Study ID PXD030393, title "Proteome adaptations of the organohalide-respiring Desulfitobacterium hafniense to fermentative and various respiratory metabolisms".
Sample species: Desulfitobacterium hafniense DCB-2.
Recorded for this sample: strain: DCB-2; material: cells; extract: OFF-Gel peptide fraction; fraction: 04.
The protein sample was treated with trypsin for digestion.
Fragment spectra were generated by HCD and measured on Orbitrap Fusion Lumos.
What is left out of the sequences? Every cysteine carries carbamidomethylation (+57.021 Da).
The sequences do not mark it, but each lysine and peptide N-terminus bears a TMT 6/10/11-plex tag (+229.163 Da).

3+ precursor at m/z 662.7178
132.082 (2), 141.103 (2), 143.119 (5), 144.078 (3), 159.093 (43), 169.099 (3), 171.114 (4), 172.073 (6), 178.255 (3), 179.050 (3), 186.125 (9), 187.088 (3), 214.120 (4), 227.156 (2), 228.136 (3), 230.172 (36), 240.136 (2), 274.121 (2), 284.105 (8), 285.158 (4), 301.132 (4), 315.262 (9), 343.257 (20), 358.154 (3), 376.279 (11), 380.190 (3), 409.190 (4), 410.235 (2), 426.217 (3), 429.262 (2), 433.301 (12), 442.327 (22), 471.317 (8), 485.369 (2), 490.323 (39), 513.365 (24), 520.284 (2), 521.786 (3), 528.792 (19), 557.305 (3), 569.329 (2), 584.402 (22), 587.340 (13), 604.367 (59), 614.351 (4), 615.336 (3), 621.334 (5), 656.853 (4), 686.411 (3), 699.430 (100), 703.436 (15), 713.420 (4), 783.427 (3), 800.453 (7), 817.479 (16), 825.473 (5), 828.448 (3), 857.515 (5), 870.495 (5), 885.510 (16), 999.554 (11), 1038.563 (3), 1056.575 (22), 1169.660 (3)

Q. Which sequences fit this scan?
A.
1) IVAADWNGLNVNGGK - 0.99

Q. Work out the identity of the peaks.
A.
143.119	int VA-CO
144.078	int NG-CO
159.093	imm W
171.114	int VA
172.073	int NG
186.125	int NV-CO
214.120	int NV
228.136	int LN
230.172	intact tag
285.158	int NGL
301.132	int WN
315.262	a1
343.257	b1
358.154	int WNG
376.279	y1
433.301	y2
442.327	b2
485.369	a3
490.323	y3
513.365	b3
584.402	b4
587.340	y4-NH3
604.367	y4
686.411	y5-NH3
699.430	b5
703.436	y5
800.453	y6-NH3
817.479	y6
857.515	a6
885.510	b6
999.554	b7
1038.563	b8-H2O
1056.575	b8
1169.660	b9

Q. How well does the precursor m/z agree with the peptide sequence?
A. Computed m/z 662.7106, giving +10.8 ppm error.

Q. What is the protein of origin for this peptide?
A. Major membrane immunogen, membrane-anchored lipoprotein (Dhaf_1503, B8FP30), residues 199 to 213.

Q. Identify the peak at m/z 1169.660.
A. The ion b9 gives the peak at m/z 1169.660; it corresponds to the first 9 residues (IVAADWNGL), charge 1+.